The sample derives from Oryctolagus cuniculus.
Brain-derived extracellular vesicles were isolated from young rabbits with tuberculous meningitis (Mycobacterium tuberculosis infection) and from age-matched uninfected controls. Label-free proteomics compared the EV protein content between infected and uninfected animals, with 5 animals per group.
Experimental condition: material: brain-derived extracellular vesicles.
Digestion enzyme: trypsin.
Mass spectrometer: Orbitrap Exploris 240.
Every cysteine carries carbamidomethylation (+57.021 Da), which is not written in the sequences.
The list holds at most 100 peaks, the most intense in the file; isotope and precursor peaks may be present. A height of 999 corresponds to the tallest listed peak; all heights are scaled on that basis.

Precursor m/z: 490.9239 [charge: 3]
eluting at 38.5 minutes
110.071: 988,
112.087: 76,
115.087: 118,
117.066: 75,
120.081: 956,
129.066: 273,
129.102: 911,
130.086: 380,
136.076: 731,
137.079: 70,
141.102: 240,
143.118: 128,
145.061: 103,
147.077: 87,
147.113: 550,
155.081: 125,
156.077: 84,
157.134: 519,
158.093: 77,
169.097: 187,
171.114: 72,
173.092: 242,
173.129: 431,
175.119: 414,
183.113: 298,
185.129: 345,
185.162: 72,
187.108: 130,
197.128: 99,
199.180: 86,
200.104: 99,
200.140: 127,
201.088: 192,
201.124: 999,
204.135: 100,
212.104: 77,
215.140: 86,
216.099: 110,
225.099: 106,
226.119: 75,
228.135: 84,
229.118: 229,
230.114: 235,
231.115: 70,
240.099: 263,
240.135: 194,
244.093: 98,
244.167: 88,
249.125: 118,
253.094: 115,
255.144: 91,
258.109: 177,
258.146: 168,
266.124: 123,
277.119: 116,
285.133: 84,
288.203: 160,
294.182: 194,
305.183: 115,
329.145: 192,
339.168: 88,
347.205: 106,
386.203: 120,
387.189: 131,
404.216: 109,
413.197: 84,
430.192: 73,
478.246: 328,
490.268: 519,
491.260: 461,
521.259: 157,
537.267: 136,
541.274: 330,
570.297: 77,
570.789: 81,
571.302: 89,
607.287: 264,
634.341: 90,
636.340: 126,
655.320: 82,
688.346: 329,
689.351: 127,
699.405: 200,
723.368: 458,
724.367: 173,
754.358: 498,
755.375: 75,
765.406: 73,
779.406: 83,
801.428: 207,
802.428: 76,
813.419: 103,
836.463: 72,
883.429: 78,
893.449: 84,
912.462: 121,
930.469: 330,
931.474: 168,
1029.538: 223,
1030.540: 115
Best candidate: IAEQVEIFHQEK (0.99)
Modified residues: none; Theoretical neutral mass: 1469.7514 Da; Mass error: -1.1 ppm; Share of listed intensity explained: 37%; Cleavages seen: 8 of 11; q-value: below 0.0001; Organism: Oryctolagus cuniculus; Measured neutral mass: 1469.750 Da; Residues whose order the peaks leave open: I1-A2, E3-Q4, Q10-E11
Assignments: 147.113 y1 | 404.216 y3 | 541.274 y4 | 688.346 y5 | 801.428 y6 | 930.469 y7 | 1029.538 y8 | 185.129 b2 | 129.102 y1-H2O | 130.086 y1-NH3 | 258.146 y2-H2O | 386.203 y3-H2O | 387.189 y3-NH3 | 912.462 y7-H2O | 570.297 y9-H2O²⁺ | 570.789 y9-NH3²⁺ | 765.406 b7-H2O | 157.134 a2 | 329.145 internal AEQ | 413.197 internal FHQ | 110.071 imm H | 120.081 imm F | 689.351 y5 13C | 802.428 y6 13C | 931.474 y7 13C | 1030.540 y8 13C
Further peaks fit a co-eluting peptide: EVFEMATR [z=2] - 175.119 y1 | 229.118 b2 | 347.205 y3 | 478.246 y4 | 607.287 y5 | 754.358 y6